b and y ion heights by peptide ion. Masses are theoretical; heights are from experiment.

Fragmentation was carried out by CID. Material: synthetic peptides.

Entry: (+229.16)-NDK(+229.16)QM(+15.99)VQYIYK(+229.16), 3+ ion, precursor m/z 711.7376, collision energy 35
(376.276 29) "y1"
(459.240 71) "b2"
(472.782 29) "b4 2+"
(539.339 100) "y2"
(546.300 29) "b5 2+"
(595.328 29) "y7 2+"
(652.423 57) "y3"
(659.863 57) "b7 2+"
(741.395 57) "b8 2+"
(797.937 57) "b9 2+"
(815.486 71) "y4"
(816.498 29) "b3"
(837.986 57) "y9 2+"
(879.468 14) "b10 2+"
(943.545 29) "y5"
(944.557 14) "b4"

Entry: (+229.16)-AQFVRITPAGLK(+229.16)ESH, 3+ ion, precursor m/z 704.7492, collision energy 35
(243.109 2) "y2"
(301.207 5) "b1"
(365.208 1) "y4 2+"
(416.256 12) "b5 2+"
(421.750 1) "y5 2+"
(429.266 5) "b2"
(450.261 4) "y6 2+"
(472.798 2) "b6 2+"
(485.780 2) "y7 2+"
(523.321 8) "b7 2+"
(534.306 9) "y8 2+"
(571.848 5) "b8 2+"
(576.334 12) "b3"
(584.830 3) "y9 2+"
(607.366 4) "b9 2+"
(635.877 6) "b10 2+"
(641.372 5) "y10 2+"
(675.403 11) "b4"
(692.419 16) "b11 2+"
(719.422 1) "y11 2+"
(729.409 4) "y4"
(768.957 3) "y12 2+"
(831.504 2) "b5"
(842.493 7) "y5"
(871.048 4) "b12 2+"
(899.515 6) "y6"
(906.520 18) "y14 2+"
(935.569 11) "b13 2+"
(970.552 18) "y7"
(979.085 100) "b14 2+"
(1045.636 4) "b7"
(1067.605 13) "y8"
(1168.652 3) "y9"
(1213.725 2) "b9"
(1281.736 3) "y10"

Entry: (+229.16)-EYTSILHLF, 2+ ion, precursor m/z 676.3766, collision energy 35
(279.170 1) "y2"
(416.229 5) "y3"
(529.313 3) "y4"
(537.295 100) "b7 2+"
(593.837 36) "b8 2+"
(710.356 2) "b4"
(823.440 10) "b5"
(936.524 38) "b6"
(1073.583 2) "b7"

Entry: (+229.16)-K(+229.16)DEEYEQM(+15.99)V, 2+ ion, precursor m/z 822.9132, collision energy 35
(480.774 9) "b4 2+"
(562.305 9) "b5 2+"
(587.428 5) "b1"
(626.827 36) "b6 2+"
(690.856 100) "b7 2+"
(702.455 27) "b2"
(764.374 41) "b8 2+"
(960.540 9) "b4"
(1123.604 9) "b5"
(1252.646 18) "b6"
(1380.705 9) "b7"

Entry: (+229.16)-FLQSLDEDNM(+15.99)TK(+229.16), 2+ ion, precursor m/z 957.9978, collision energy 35
(376.276 16) "y1"
(377.239 23) "b1"
(477.323 13) "y2"
(490.323 26) "b2"
(491.739 4) "y6 2+"
(618.381 38) "b3"
(624.359 5) "y3"
(705.413 20) "b4"
(738.402 51) "y4"
(818.497 22) "b5"
(853.429 11) "y5"
(933.524 100) "b6"
(982.471 35) "y6"
(1062.567 22) "b7"
(1097.498 17) "y7"
(1177.594 100) "b8"
(1210.582 9) "y8"
(1291.637 11) "b9"
(1297.614 22) "y9"
(1425.673 7) "y10"
(1438.672 3) "b10"
(1538.757 9) "y11"
(1539.720 8) "b11"

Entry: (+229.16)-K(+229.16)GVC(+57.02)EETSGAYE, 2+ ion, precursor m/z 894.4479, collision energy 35
(311.124 2) "y2"
(581.321 15) "b6 2+"
(587.428 4) "b1"
(631.844 14) "b7 2+"
(644.450 2) "b2"
(675.360 11) "b8 2+"
(703.871 56) "b9 2+"
(739.390 100) "b10 2+"
(743.518 4) "b3"
(820.921 47) "b11 2+"
(885.347 4) "y8"
(1032.591 4) "b5"
(1161.634 6) "b6"
(1262.682 4) "b7"
(1349.714 1) "b8"
(1406.735 1) "b9"
(1477.772 3) "b10"

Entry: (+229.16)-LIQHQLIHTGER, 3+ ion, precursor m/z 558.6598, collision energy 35
(175.119 4) "y1"
(300.148 5) "y5 2+"
(343.254 3) "b1"
(356.690 3) "y6 2+"
(361.183 22) "y3"
(413.233 3) "y7 2+"
(425.261 100) "b5 2+"
(456.338 10) "b2"
(462.231 19) "y4"
(477.262 8) "y8 2+"
(481.803 85) "b6 2+"
(538.345 39) "b7 2+"
(545.791 15) "y9 2+"
(584.397 44) "b3"
(599.290 57) "y5"
(606.874 14) "b8 2+"
(657.398 4) "b9 2+"
(666.363 2) "y11 2+"
(685.909 3) "b10 2+"
(712.374 51) "y6"
(721.456 35) "b4"
(750.430 22) "b11 2+"
(825.458 51) "y7"
(849.514 5) "b5"
(953.516 10) "y8"
(962.598 4) "b6"
(1075.682 5) "b7"

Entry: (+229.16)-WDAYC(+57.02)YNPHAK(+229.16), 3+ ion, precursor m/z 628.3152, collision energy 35
(292.690 22) "y3 2+"
(341.216 41) "y4 2+"
(376.276 26) "y1"
(398.237 1) "y5 2+"
(416.250 3) "b1"
(447.313 100) "y2"
(479.769 3) "y6 2+"
(531.276 17) "b2"
(559.784 3) "y7 2+"
(584.372 29) "y3"
(602.314 16) "b3"
(641.316 3) "y8 2+"
(676.835 16) "y9 2+"
(681.424 63) "y4"
(718.816 20) "b9 2+"
(734.348 5) "y10 2+"
(754.335 12) "b10 2+"
(765.377 26) "b4"
(795.467 6) "y5"
(925.408 25) "b5"
(958.531 2) "y6"
(1088.471 11) "b6"
(1202.514 37) "b7"

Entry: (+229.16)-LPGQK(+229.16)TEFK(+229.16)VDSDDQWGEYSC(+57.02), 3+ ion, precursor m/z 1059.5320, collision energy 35
(343.254 7) "b1"
(429.144 3) "y3"
(491.826 2) "b5 2+"
(542.350 2) "b6 2+"
(606.871 6) "b7 2+"
(615.208 2) "y5"
(625.387 1) "b4"
(680.405 2) "b8 2+"
(801.287 6) "y6"
(859.034 8) "b9 2+"
(908.569 13) "b10 2+"
(909.396 2) "y13 2+"
(929.346 7) "y7"
(966.082 100) "b11 2+"
(982.645 3) "b5"
(982.930 3) "y14 2+"
(1009.598 4) "b12 2+"
(1044.373 2) "y8"
(1067.112 11) "b13 2+"
(1124.625 74) "b14 2+"
(1188.654 20) "b15 2+"
(1212.735 2) "b7"
(1246.432 5) "y10"
(1276.604 2) "y17 2+"
(1281.694 8) "b16 2+"
(1310.205 7) "b17 2+"
(1340.634 2) "y18 2+"
(1359.804 2) "b8"
(1361.459 2) "y11"
(1369.144 1) "y19 2+"
(1374.726 12) "b18 2+"
(1417.671 44) "y20 2+"
(1456.258 5) "b19 2+"
(1499.774 3) "b20 2+"
(1964.853 1) "y14"

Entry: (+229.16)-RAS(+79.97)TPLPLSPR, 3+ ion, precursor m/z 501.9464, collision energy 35
(175.119 5) "y1"
(193.639 5) "b1 2+"
(229.158 4) "b2 2+"
(272.172 6) "y2"
(285.174 9) "y5 2+"
(312.657 8) "b3 2+"
(341.716 2) "y6 2+"
(359.204 8) "y3"
(363.181 4) "b4 2+"
(386.271 2) "b1"
(390.242 3) "y7 2+"
(411.707 3) "b5 2+"
(440.766 4) "y8 2+"
(457.308 100) "b2"
(468.249 39) "b6 2+"
(472.288 4) "y4"
(524.265 3) "y9 2+"
(559.784 1) "y10 2+"
(569.341 55) "y5"
(573.318 5) "b8 2+"
(616.834 4) "b9 2+"
(665.360 3) "b10 2+"
(682.425 3) "y6"
(725.354 2) "b4"
(779.477 55) "y7"
(880.525 10) "y8"

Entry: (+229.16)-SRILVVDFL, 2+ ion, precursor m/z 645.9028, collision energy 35
(279.170 3) "y2"
(350.239 2) "b4 2+"
(399.774 5) "b5 2+"
(449.308 6) "b6 2+"
(473.303 1) "b2"
(506.821 100) "b7 2+"
(580.355 53) "b8 2+"
(699.471 2) "b4"
(798.540 3) "b5"
(897.608 4) "b6"
(1012.635 5) "b7"